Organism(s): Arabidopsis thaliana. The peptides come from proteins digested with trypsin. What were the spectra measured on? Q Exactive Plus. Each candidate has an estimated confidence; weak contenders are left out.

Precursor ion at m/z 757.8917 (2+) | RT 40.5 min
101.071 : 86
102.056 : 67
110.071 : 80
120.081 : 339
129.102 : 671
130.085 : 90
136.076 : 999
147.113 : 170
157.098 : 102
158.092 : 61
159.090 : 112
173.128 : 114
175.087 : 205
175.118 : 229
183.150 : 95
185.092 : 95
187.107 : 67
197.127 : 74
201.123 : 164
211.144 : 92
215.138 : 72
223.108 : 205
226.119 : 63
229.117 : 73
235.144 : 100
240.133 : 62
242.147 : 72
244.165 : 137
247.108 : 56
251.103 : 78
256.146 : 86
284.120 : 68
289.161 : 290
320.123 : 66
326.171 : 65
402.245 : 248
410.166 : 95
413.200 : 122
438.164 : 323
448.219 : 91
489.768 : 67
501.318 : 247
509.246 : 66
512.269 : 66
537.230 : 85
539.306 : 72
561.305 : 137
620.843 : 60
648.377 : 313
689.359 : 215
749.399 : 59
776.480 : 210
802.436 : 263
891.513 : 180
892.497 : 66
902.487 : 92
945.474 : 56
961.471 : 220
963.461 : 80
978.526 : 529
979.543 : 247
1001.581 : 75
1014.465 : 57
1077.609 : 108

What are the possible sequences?
[Gln->pyro-Glu]-QYYVSDKFVIGGR (0.99)

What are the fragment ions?
m/z 175.118: y(1)
m/z 289.161: y(3)
m/z 402.245: y(4)
m/z 501.318: y(5)
m/z 648.377: y(6)
m/z 776.480: y(7)
m/z 891.513: y(8)
m/z 978.526: y(9)
m/z 489.768: y(9)²⁺
m/z 1077.609: y(10)
m/z 539.306: y(10)²⁺
m/z 620.843: y(11)²⁺
m/z 438.164: b(3)
m/z 537.230: b(4)
m/z 1014.465: b(8)
m/z 158.092: y(1)-NH3
m/z 247.108: a(2)
m/z 410.166: a(3)
m/z 187.107: internal-VS
m/z 101.071: Imm-Q
m/z 120.081: Imm-F
m/z 136.076: Imm-Y

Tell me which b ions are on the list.
b3, b4 and b8.